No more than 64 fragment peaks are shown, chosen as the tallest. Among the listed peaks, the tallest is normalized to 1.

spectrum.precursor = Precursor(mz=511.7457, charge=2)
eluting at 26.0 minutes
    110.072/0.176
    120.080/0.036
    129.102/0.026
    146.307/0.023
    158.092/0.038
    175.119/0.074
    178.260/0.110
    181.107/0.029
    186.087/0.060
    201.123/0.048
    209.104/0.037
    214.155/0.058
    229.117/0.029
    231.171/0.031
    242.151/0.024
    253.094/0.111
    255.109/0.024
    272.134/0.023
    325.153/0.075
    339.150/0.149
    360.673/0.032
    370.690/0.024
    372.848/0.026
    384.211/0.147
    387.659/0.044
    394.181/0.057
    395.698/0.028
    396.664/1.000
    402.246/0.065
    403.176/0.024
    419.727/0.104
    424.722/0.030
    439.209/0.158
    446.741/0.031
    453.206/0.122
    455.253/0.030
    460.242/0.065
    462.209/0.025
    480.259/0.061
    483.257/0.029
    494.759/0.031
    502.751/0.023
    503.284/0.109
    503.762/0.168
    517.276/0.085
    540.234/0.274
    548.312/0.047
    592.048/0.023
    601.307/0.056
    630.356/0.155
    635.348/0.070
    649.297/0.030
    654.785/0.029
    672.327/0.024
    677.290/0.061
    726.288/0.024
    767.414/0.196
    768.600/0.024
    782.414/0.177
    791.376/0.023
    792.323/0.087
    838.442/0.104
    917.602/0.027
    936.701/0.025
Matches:
* DRMHHDIV: confident, 98%
Calculated mass: 1021.4763 Da; Matched intensity: 40%; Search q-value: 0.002; Observed mass: 1021.477 Da; Residues the ladder does not order: D1-R2
Assignments: y2 (231.171), y4 (483.257), b2 (272.134), b3 (403.176), b4 (540.234), b5 (677.290), b5(2+) (339.150), b6 (792.323), b6(2+) (396.664), b7(2+) (453.206), b2-17 (255.109), b6-18(2+) (387.659), a5 (649.297), imm(H) (110.072)
Further peaks fit a co-eluting peptide: NAAHLDVQR, 2+, precursor 512.27. Ions: y1 (175.119), b2 (186.087), b4 (394.181), y3 (402.246), y4 (517.276), y5 (630.356), y6 (767.414)

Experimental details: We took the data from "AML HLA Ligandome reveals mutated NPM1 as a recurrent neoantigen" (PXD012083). The specimen is from Homo sapiens. Digestion: none; peptides measured without protease treatment. Method used for fragmentation: HCD.